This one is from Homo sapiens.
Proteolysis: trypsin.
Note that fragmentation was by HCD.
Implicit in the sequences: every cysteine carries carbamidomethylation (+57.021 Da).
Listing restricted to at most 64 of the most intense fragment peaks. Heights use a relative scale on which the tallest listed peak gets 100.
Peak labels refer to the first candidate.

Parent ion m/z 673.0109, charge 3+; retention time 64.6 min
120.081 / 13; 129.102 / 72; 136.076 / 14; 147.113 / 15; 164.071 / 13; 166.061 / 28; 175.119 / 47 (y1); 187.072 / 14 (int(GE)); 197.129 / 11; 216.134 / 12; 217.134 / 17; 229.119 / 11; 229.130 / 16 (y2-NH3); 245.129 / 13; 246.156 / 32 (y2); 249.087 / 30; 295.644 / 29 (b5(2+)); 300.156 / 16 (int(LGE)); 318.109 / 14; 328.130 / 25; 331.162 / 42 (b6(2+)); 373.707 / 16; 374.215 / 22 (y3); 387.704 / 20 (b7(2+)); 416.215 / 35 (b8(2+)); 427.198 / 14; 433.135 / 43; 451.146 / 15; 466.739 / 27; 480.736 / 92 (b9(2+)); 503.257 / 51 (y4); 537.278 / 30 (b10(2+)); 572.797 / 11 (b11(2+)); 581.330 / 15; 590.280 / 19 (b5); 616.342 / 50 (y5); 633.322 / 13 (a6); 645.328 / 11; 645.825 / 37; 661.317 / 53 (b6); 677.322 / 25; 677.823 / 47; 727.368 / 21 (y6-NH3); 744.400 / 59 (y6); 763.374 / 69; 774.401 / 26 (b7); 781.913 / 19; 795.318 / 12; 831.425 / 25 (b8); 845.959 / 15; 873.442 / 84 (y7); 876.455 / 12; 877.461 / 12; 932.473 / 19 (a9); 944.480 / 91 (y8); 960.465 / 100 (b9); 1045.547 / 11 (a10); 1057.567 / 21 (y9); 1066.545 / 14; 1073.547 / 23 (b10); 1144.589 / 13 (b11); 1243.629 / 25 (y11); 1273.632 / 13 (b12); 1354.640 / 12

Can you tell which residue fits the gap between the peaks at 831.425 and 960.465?
Spacing 129.040 -> glutamate (E), residue mass 129.043.

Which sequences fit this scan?
(-17.03)-QRHGQALGELAEQLEQAR [very strong, 99%]

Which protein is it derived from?
Myosin-14 (MYH14, Q7Z406), residues 1216 to 1233.

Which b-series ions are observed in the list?
b5, b6, b7, b8, b9, b10, b11 and b12.

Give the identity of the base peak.
Peak at m/z 960.465, assigned b9: the first 9 residues (QRHGQALGE), charge 1+.

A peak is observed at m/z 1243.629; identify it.
What appears at m/z 1243.629 is y11, namely the last 11 residues (GELAEQLEQAR), charge 1+.